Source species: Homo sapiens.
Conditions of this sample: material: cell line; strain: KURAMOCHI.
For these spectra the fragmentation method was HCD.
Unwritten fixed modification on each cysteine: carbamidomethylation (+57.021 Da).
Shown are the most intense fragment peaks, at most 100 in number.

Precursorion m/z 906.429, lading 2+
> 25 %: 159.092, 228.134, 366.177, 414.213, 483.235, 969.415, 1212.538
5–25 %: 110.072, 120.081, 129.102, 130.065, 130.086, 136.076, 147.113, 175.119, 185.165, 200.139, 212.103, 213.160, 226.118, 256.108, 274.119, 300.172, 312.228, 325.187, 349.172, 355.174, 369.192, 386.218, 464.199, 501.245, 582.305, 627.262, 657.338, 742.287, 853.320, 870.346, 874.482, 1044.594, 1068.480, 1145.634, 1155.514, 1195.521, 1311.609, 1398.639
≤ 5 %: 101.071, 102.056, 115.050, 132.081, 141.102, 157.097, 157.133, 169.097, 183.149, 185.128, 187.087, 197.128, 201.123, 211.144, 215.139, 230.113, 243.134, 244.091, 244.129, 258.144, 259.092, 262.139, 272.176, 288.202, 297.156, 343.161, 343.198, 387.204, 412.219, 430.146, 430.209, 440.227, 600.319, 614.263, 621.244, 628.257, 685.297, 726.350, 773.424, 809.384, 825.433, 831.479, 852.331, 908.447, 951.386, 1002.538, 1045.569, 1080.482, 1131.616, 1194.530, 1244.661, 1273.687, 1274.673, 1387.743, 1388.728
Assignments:
101.071  Q immonium
115.050  b1
129.102  y1-H2O
130.086  y1-NH3
136.076  Y immonium
147.113  y1
157.097  internal-VG
159.092  W immonium
200.139  a2
228.134  b2
244.091  internal-QD
244.129  y2-H2O
256.108  internal-WS-H2O
262.139  y2
272.176  internal-LW-CO
274.119  internal-WS
300.172  internal-LW
343.161  internal-VQD
343.198  internal-VGSV
349.172  y3
369.192  internal-LWS-H2O
386.218  a3
387.204  internal-LWS
414.213  b3
430.209  internal-WSVG
464.199  y4
483.235  b4-H2O
501.245  b4
582.305  b5-H2O
600.319  b5
627.262  y5
657.338  b6
726.350  b7-H2O
742.287  y6
852.331  y7-H2O
853.320  y7-NH3
870.346  y7
969.415  y8
1068.480  y9
1155.514  y10
1194.530  y11-H2O
1195.521  y11-NH3
1212.538  y11
1311.609  y12
1398.639  y13
Rank 1: (carb)-ALWSVGSVVQDYDSDK
Posterior probability: 99%
Chemical formula: C79H118N20O29
Calculated mass: 1810.8374 Da
Matched intensity: 71%
Observed mass: 1810.843 Da